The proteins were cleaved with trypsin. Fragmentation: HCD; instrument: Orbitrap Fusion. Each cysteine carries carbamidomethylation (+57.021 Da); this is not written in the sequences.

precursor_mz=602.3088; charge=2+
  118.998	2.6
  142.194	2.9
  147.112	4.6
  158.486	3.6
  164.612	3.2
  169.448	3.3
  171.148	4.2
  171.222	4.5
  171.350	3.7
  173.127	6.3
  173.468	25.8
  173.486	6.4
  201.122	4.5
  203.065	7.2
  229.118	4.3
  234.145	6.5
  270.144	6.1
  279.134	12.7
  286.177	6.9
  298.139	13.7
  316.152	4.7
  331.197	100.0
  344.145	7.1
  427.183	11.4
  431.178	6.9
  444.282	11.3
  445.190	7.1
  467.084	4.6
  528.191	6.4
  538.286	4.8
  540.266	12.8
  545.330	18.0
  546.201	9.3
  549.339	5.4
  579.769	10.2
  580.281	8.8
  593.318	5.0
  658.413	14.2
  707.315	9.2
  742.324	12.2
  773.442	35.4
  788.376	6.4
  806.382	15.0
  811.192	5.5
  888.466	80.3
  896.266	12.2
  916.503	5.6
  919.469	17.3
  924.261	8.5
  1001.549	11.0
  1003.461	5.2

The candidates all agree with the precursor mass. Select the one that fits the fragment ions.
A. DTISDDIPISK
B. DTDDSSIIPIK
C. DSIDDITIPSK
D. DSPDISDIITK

C. The b and y ion matches total 3 for A, 1 for B, 13 for C and 3 for D.

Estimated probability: 99%
Annotated peaks: 331.197 y(3) | 888.466 y(8) | 773.442 y(7) | 545.330 y(5) | 658.413 y(6) | 298.139 b(3)-H2O | 742.324 b(7)-H2O | 444.282 y(4) | 1001.549 y(9) | 546.201 b(5) | 203.065 b(2) | 344.145 internal IDD | 445.190 internal DDIT | 431.178 b(4) | 234.145 y(2) | 528.191 b(5)-H2O | 173.127 internal SI-CO | 316.152 b(3) | 147.112 y(1) | 201.122 internal SI | 229.118 internal ID